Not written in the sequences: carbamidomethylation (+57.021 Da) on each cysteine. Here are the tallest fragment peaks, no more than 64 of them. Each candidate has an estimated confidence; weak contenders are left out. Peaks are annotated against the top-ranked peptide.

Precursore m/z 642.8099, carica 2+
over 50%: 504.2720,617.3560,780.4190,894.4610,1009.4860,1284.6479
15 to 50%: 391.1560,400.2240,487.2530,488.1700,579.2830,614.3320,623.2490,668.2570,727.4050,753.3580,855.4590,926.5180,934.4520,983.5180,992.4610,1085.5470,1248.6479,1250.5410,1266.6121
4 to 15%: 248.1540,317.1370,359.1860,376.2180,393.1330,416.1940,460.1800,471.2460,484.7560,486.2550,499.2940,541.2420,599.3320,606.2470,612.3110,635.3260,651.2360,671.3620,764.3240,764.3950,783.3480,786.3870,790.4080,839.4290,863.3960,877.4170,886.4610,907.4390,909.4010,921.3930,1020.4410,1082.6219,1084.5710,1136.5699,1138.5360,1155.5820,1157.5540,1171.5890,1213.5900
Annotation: 248.1540 -> y2 +TK; 376.2180 -> y3 +Q; 504.2720 -> y4 +Q; 617.3560 -> y5 +I; 780.4190 -> y6 +Y; 894.4610 -> y7 +N; 1009.4860 -> y8 +D; 1213.5900 -> y10 +GF; 391.1560 -> b4; 668.2570 -> b6 +NY; 909.4010 -> b8 +IQ; 359.1860 -> y3-NH3; 486.2550 -> y4-H2O; 487.2530 -> y4-NH3; 992.4610 -> y8-NH3; 1138.5360 -> y9-H2O; 488.1700 -> b5-NH3; 651.2360 -> b6-NH3; 764.3240 -> b7-NH3; 1020.4410 -> b9-NH3
Assignment: AGFDNYIQQTK - 99%
Theoretical neutral mass: 1283.6146 Da; Precursor error: -7.3 ppm; Explained intensity: 46%; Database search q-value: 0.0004; Source protein: Protein transport protein SEC22 (PDIGIT_LOCUS6685, A0A9W4XUS1); Residues: 113-123; Taxon: Periconia digitata; Precursor neutral mass: 1283.605 Da; Termini: one end was not made by the enzyme; Order not fixed by the main ion series: G2-F3, T10-K11

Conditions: Biological source: Periconia digitata. Experimental condition: strain: Y3 (CNCM I-4278); material: mycelium. The peptides come from proteins digested with trypsin. What were the spectra measured on? timsTOF Pro.